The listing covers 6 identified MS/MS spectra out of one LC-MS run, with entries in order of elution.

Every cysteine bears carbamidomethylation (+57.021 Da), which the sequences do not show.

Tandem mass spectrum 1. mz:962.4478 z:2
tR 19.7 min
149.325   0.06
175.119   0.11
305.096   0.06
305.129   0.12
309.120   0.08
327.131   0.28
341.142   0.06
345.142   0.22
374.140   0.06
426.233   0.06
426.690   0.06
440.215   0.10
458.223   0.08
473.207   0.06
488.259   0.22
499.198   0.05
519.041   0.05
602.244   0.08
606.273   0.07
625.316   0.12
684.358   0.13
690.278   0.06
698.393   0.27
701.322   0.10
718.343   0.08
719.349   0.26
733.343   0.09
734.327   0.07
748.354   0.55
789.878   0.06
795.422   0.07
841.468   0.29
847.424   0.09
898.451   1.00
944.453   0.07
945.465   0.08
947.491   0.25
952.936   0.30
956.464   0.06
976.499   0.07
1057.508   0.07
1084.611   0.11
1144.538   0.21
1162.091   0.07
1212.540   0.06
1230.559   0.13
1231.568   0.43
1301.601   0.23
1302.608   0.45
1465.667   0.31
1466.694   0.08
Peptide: ESQLYASSTCGLHGQQR via the M+2 peak
ID confidence: 99%
Labelled peaks:
ion	m/z
y1	175.119
b3-H2O	327.131
b3	345.142
b4-H2O	440.215
b4	458.223
y4	488.259
y5	625.316
y7	795.422
prec-NH3 2+	952.936
y11	1230.559
y11 13C	1231.568
y12	1301.601
y12 13C	1302.608

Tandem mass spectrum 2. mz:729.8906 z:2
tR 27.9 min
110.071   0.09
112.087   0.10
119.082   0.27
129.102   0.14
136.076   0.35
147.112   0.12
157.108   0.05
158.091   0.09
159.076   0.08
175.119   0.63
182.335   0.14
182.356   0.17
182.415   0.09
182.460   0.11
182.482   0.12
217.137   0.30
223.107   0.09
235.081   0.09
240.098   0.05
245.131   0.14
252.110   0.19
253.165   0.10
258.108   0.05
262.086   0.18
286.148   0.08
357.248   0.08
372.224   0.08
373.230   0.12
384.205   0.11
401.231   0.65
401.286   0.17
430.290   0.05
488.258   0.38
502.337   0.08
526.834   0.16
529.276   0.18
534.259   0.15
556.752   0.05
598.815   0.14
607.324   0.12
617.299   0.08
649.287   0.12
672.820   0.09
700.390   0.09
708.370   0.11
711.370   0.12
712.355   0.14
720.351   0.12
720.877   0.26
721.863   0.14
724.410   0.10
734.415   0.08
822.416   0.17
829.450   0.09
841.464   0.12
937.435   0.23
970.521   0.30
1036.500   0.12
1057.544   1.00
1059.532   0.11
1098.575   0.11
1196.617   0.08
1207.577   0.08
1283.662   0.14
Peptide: MLRPMVLEQGQR via the M+1 peak
ID confidence: 99%
Labelled peaks:
ion	m/z
Imm-R-NH3	112.087
y1-H2O	157.108
y1-NH3	158.091
y1	175.119
a2	217.137
internal EQ-H2O	240.098
b2	245.131
internal EQ	258.108
y2-NH3	286.148
b3-NH3	384.205
b3	401.231
y4	488.258
y9 2+	529.276
y10-NH3 2+	598.815
y10 2+	607.324
y5	617.299
b6-NH3	711.370
prec-NH3 2+	720.877
y7	829.450
b7	841.464
b8	970.521
y9	1057.544
b9	1098.575
y10-NH3	1196.617
b11	1283.662

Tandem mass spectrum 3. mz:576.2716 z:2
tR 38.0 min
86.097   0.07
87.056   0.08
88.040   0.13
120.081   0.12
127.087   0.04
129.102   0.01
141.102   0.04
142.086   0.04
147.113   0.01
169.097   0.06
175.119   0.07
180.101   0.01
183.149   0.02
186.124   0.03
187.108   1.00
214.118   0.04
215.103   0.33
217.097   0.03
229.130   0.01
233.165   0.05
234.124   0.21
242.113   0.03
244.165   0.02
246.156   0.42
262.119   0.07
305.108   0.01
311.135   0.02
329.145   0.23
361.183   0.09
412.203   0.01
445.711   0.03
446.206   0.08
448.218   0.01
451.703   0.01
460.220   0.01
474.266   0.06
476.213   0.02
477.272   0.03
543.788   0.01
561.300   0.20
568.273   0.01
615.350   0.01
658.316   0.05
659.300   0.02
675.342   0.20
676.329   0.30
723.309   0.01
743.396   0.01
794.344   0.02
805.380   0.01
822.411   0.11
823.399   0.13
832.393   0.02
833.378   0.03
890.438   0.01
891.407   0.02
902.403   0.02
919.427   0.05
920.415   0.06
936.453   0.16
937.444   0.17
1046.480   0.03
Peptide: DVNFN[Deamidated]SLDAR
ID confidence: 99%
Labelled peaks:
ion	m/z
Imm-L/I	86.097
Imm-N	87.056
a1	88.040
Imm-F	120.081
y1	175.119
internal VN-CO	186.124
a2	187.108
internal VN	214.118
b2	215.103
y2-NH3	229.130
internal NF-CO	234.124
y2	246.156
internal NF	262.119
b3-H2O	311.135
b3	329.145
y3	361.183
y7 2+	412.203
a4	448.218
y8-H2O 2+	460.220
y4	474.266
b4	476.213
y5	561.300
y6-H2O	658.316
y6-NH3	659.300
y6	676.329
y7-H2O	805.380
y7	823.399
y8-H2O	919.427
y8-NH3	920.415
y8	937.444

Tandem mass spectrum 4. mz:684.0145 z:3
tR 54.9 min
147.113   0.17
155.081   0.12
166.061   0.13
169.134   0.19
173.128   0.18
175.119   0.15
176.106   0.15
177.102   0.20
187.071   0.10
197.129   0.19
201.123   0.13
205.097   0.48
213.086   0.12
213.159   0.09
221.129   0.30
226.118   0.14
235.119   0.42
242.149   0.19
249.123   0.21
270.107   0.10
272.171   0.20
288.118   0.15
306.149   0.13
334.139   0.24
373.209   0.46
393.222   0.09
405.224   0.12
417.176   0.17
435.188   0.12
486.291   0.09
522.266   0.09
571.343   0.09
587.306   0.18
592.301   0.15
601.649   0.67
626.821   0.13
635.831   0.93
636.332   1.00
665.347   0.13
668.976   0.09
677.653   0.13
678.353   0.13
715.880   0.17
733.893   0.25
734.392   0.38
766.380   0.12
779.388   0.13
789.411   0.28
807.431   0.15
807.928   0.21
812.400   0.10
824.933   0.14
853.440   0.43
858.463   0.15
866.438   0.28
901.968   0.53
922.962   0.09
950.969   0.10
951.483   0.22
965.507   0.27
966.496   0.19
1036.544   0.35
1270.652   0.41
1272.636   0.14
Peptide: FGETFPVPHAVSTGVEFAR via the M+2 peak
ID confidence: 99%
Labelled peaks:
ion	m/z
y1	175.119
a2	177.102
b2	205.097
internal GET-H2O	270.107
internal GET	288.118
a3	306.149
b3	334.139
y3	393.222
internal VPHA	405.224
b4-H2O	417.176
b4	435.188
y4	522.266
y11 2+	587.306
y12-H2O 2+	626.821
y12 2+	635.831
y12 2+ 13C	636.332
y6	678.353
y14 2+	733.893
y14 2+ 13C	734.392
y15 2+	807.431
y15 2+ 13C	807.928
y8	866.438
y9	965.507
y10	1036.544
y12	1270.652

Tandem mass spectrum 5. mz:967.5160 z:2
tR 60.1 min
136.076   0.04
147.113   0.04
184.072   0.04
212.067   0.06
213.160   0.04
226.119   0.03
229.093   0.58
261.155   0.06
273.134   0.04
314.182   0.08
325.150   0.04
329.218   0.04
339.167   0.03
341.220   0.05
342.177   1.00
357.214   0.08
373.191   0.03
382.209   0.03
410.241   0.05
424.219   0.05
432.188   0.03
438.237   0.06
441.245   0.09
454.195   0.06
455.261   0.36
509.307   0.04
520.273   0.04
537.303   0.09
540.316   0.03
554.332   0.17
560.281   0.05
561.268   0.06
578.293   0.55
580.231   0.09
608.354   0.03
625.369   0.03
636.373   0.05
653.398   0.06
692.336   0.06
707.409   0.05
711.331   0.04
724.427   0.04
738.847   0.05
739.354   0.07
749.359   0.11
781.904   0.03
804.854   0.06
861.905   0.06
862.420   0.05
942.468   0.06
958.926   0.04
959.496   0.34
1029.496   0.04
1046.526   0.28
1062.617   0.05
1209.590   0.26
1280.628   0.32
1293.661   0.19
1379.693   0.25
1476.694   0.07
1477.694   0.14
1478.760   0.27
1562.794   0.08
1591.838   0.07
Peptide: NNLIVVAYSPLGNPGYNK via the M+1 peak
ID confidence: 99%
Labelled peaks:
ion	m/z
Imm-Y	136.076
y1	147.113
b2-NH3	212.067
internal IV	213.160
b2	229.093
y2	261.155
a3	314.182
b3-NH3	325.150
internal NLI	341.220
b3	342.177
internal PLGN	382.209
y3	424.219
internal NPGY	432.188
b4-NH3	438.237
b4	455.261
b5-NH3	537.303
b5	554.332
y5-NH3	561.268
y5	578.293
b6-NH3	636.373
b6	653.398
y6	692.336
b7-NH3	707.409
y7	749.359
y9-NH3	942.468
y9	959.496
y10-NH3	1029.496
y10	1046.526
y11	1209.590
y12	1280.628
y13	1379.693
y14	1478.760
y15	1591.838

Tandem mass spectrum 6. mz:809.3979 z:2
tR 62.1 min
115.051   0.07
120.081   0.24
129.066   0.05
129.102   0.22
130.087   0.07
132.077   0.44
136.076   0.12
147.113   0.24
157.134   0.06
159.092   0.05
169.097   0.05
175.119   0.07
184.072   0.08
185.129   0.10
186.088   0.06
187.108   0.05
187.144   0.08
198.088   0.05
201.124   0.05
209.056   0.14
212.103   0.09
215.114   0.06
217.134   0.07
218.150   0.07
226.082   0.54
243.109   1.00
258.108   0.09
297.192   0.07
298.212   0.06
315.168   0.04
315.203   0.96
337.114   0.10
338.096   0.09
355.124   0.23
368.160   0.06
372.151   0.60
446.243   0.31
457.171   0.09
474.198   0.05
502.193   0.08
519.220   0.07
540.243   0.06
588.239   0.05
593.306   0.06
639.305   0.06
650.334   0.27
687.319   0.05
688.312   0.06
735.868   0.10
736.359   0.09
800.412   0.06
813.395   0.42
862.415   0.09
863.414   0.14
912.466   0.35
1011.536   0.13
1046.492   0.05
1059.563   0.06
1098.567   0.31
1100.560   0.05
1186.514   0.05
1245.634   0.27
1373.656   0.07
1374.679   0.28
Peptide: NQEFSVVYGFMPAK via the M+1 peak
ID confidence: 99%
Labelled peaks:
ion	m/z
Imm-F	120.081
y1-H2O	129.102
y1-NH3	130.087
Imm-Y	136.076
y1	147.113
internal PA	169.097
internal SV	187.108
y2-NH3	201.124
a2	215.114
y2	218.150
b2-NH3	226.082
b2	243.109
internal QE	258.108
y3-H2O	297.192
y3	315.203
b3-NH3	355.124
internal YGF	368.160
b3	372.151
y4	446.243
b4-NH3	502.193
b4	519.220
b5-H2O	588.239
y5	593.306
y6	650.334
y7	813.395
y8	912.466
y9	1011.536
y10	1098.567
y11	1245.634
y12	1374.679

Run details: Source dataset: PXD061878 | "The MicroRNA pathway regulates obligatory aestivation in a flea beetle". Sample from Psylliodes chrysocephalus. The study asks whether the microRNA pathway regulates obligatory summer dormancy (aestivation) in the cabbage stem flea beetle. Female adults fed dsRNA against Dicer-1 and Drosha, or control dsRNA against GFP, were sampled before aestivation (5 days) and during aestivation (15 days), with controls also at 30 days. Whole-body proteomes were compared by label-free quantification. Sample conditions: material: whole body, adult females (pool of 4). Digestion was done with trypsin. Run on Q Exactive, fragmented with HCD.